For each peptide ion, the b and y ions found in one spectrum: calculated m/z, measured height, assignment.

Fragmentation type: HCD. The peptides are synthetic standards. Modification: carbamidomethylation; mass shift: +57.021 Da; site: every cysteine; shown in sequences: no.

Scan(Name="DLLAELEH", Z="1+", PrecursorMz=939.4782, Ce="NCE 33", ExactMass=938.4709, Mz=np.array([156.077, 229.118, 285.119, 342.202, 398.203, 413.239, 527.246, 542.282, 598.283, 655.366, 711.367, 784.409, 824.451]), abundance=np.array([100, 44, 37, 64, 37, 45, 19, 50, 19, 15, 6, 4, 4]), annotation=["y1", "b2", "y2", "b3", "y3", "b4", "y4", "b5", "y5", "b6", "y6", "b7", "y7"])

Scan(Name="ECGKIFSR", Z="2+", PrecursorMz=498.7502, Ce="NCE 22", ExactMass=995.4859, Mz=np.array([175.119, 262.151, 290.081, 347.102, 354.214, 409.219, 434.229, 475.197, 522.303, 588.281, 650.398, 707.420, 822.381]), abundance=np.array([12, 10, 34, 4, 11, 52, 100, 3, 69, 11, 5, 84, 4]), annotation=["y1", "y2", "b2", "b3", "y6²⁺", "y3", "y7²⁺", "b4", "y4", "b5", "y5", "y6", "b7"])

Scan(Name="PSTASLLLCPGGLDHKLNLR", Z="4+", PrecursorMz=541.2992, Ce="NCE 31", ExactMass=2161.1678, Mz=np.array([175.119, 185.092, 286.140, 288.203, 357.177, 390.746, 402.246, 407.235, 444.209, 460.579, 515.330, 533.312, 535.968, 557.293, 561.823, 610.349, 626.352, 643.425, 670.377, 690.364, 746.906, 780.484, 783.461, 803.448, 895.511, 1122.638]), abundance=np.array([4, 1, 1, 1, 2, 6, 2, 10, 3, 5, 6, 4, 1, 12, 11, 100, 1, 3, 19, 25, 7, 7, 5, 2, 4, 2]), annotation=["y1", "b2", "b3", "y2", "b4", "y6²⁺", "y3", "y11³⁺", "b5", "y12³⁺", "y4", "y9²⁺", "y14³⁺", "b6", "y10²⁺", "y11²⁺", "y17³⁺", "y5", "b7", "y12²⁺", "y13²⁺", "y6", "b8", "y14²⁺", "y7", "y10"])

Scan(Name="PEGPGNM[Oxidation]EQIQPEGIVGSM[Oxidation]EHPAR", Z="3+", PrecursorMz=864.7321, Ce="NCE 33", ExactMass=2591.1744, Mz=np.array([172.108, 175.119, 227.103, 240.638, 246.156, 284.124, 343.209, 378.677, 422.193, 438.198, 450.703, 480.268, 500.237, 552.241, 556.779, 585.290, 609.310, 649.812, 698.338, 756.346, 762.367, 828.319, 843.378, 900.399, 956.378, 999.468, 1069.462, 1112.552, 1169.573, 1197.521, 1298.616, 1395.669, 1480.637, 1523.727]), abundance=np.array([2, 22, 55, 3, 4, 100, 77, 4, 5, 11, 22, 40, 24, 26, 3, 11, 15, 4, 57, 8, 4, 27, 22, 84, 68, 62, 39, 8, 30, 51, 9, 70, 5, 4]), annotation=["y3²⁺", "y1", "b2", "y4²⁺", "y2", "b3", "y3", "y6²⁺", "y7²⁺", "b5", "y8²⁺", "y4", "y9²⁺", "b6", "y10²⁺", "y11²⁺", "y5", "y12²⁺", "y13²⁺", "y6", "y14²⁺", "b8", "y7", "y8", "b9", "y9", "b10", "y10", "y11", "b11", "y12", "y13", "b14", "y14"])

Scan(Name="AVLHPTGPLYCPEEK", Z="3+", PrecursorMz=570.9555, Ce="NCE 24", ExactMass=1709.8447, Mz=np.array([147.113, 171.113, 251.629, 276.155, 284.197, 310.182, 331.644, 338.692, 387.219, 405.198, 413.176, 421.256, 443.761, 502.251, 518.244, 525.293, 546.755, 605.308, 619.356, 645.805, 662.281, 676.378, 714.335, 718.356, 770.877, 773.430, 820.411, 825.345, 886.515, 938.429, 1035.482, 1049.578, 1092.503, 1209.609, 1290.604]), abundance=np.array([7, 11, 4, 8, 1, 1, 17, 2, 47, 2, 33, 10, 12, 76, 16, 13, 3, 4, 3, 9, 72, 80, 4, 1, 30, 1, 5, 100, 72, 19, 1, 21, 1, 2, 9]), annotation=["y1", "b2", "y4²⁺", "y2", "b3", "b6²⁺", "y5²⁺", "b7²⁺", "b8²⁺", "y3", "y6²⁺", "b4", "b9²⁺", "y4", "y8²⁺", "b10²⁺", "y9²⁺", "b11²⁺", "b6", "y11²⁺", "y5", "b7", "y12²⁺", "b13²⁺", "y13²⁺", "b8", "y14²⁺", "y6", "b9", "y7", "y8", "b10", "y9", "b11", "y11"])

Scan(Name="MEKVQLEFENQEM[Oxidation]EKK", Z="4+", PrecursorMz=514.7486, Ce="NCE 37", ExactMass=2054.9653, Mz=np.array([147.113, 261.090, 275.208, 276.147, 351.162, 389.185, 404.250, 404.697, 429.723, 461.719, 488.254, 503.257, 526.240, 551.286, 567.779, 599.301, 599.774, 616.312, 680.328, 688.829, 720.837, 729.396, 808.387, 834.401, 858.439, 922.430, 1051.472, 1134.550, 1198.541]), abundance=np.array([86, 36, 100, 6, 14, 9, 28, 6, 18, 12, 30, 4, 13, 57, 29, 15, 30, 54, 49, 10, 10, 26, 19, 7, 58, 34, 15, 11, 9]), annotation=["y1", "b2", "y2", "y4²⁺", "y8³⁺", "b3", "y3", "y6²⁺", "b7²⁺", "y7²⁺", "b4", "b8²⁺", "y8²⁺", "y4", "b9²⁺", "y14³⁺", "y9²⁺", "b5", "y5", "b11²⁺", "y11²⁺", "b6", "y6", "y13²⁺", "b7", "y7", "y8", "b9", "y9"])

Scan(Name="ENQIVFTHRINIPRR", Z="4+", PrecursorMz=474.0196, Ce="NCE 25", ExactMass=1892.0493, Mz=np.array([175.119, 214.640, 244.093, 308.867, 354.553, 372.151, 384.746, 388.235, 428.273, 437.258, 462.796, 470.281, 485.235, 485.243, 507.976, 531.326, 550.662, 581.849, 588.676, 655.384, 704.918, 761.460]), abundance=np.array([1, 1, 3, 1, 1, 2, 1, 5, 1, 38, 1, 100, 1, 1, 44, 1, 19, 2, 4, 2, 2, 1]), annotation=["y1", "y3²⁺", "b2", "y7³⁺", "y8³⁺", "b3", "y6²⁺", "y9³⁺", "y3", "y10³⁺", "y7²⁺", "y11³⁺", "b4", "b8²⁺", "y12³⁺", "y8²⁺", "y13³⁺", "y9²⁺", "y14³⁺", "y10²⁺", "y11²⁺", "y12²⁺"])

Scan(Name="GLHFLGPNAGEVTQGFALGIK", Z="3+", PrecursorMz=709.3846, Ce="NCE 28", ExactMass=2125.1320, Mz=np.array([147.113, 159.113, 171.113, 260.197, 317.218, 418.724, 430.302, 454.243, 455.240, 467.771, 482.754, 501.340, 547.275, 568.324, 596.809, 610.338, 625.346, 647.333, 705.429, 711.362, 833.488, 836.441, 836.457, 907.478, 933.979, 934.536, 964.500, 1033.604, 1093.542, 1192.611]), abundance=np.array([35, 5, 29, 11, 23, 10, 14, 26, 11, 23, 13, 9, 46, 23, 13, 10, 25, 22, 75, 11, 44, 22, 22, 23, 25, 100, 24, 23, 47, 18]), annotation=["y1", "y3²⁺", "b2", "y2", "y3", "b8²⁺", "y4", "b9²⁺", "b4", "y9²⁺", "b10²⁺", "y5", "b11²⁺", "b5", "b12²⁺", "y12²⁺", "b6", "b13²⁺", "y7", "b14²⁺", "y8", "b8", "y17²⁺", "b9", "b19²⁺", "y9", "b10", "y10", "b11", "b12"])

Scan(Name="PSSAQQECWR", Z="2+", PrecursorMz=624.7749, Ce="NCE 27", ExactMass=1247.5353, Mz=np.array([175.119, 185.092, 272.124, 343.161, 361.198, 389.669, 453.698, 471.220, 489.217, 521.229, 532.733, 576.249, 599.278, 650.271, 728.321, 778.330, 888.352, 906.389, 977.426, 1064.458, 1074.431, 1151.490]), abundance=np.array([15, 43, 18, 22, 14, 1, 8, 18, 4, 31, 6, 9, 8, 45, 7, 73, 7, 65, 44, 100, 5, 90]), annotation=["y1", "b2", "b3", "b4", "y2", "y5²⁺", "y6²⁺", "b5", "y7²⁺", "y3", "y8²⁺", "y9²⁺", "b6", "y4", "b7", "y5", "b8", "y6", "y7", "y8", "b9", "y9"])

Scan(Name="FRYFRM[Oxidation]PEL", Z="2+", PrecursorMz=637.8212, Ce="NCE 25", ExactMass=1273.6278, Mz=np.array([304.177, 358.197, 459.226, 486.236, 572.274, 971.466]), abundance=np.array([48, 20, 96, 21, 100, 56]), annotation=["b2", "y3", "b6²⁺", "y7²⁺", "b8²⁺", "y7"])

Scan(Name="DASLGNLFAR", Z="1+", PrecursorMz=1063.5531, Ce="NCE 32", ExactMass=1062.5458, Mz=np.array([175.119, 246.156, 274.103, 387.187, 393.224, 444.209, 506.309, 558.252, 620.352, 671.336, 677.373, 790.457, 818.404, 877.489, 948.526]), abundance=np.array([27, 5, 4, 3, 5, 3, 8, 7, 3, 16, 3, 3, 3, 5, 100]), annotation=["y1", "y2", "b3", "b4", "y3", "b5", "y4", "b6", "y5", "b7", "y6", "y7", "b8", "y8", "y9"])

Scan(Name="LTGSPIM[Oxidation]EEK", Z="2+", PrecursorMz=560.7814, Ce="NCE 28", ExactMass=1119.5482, Mz=np.array([147.113, 215.139, 359.193, 381.689, 405.198, 425.205, 453.715, 456.245, 762.370, 849.402, 906.424, 1007.471]), abundance=np.array([44, 72, 18, 22, 8, 6, 7, 5, 67, 13, 100, 27]), annotation=["y1", "b2", "b4", "y6²⁺", "y3", "y7²⁺", "y8²⁺", "b5", "y6", "y7", "y8", "y9"])

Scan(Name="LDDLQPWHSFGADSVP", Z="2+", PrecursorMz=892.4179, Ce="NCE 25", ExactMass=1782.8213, Mz=np.array([116.071, 215.139, 229.118, 344.145, 457.229, 585.288, 620.293, 684.323, 741.836, 779.357, 785.352, 834.886, 1199.548, 1239.579, 1367.638, 1569.697, 1668.765]), abundance=np.array([60, 10, 10, 39, 27, 50, 7, 21, 28, 14, 100, 33, 22, 7, 10, 15, 20]), annotation=["y1", "y2", "b2", "b3", "b4", "b5", "b10²⁺", "b12²⁺", "b13²⁺", "y8", "b14²⁺", "b15²⁺", "y11", "b10", "b12", "b14", "b15"])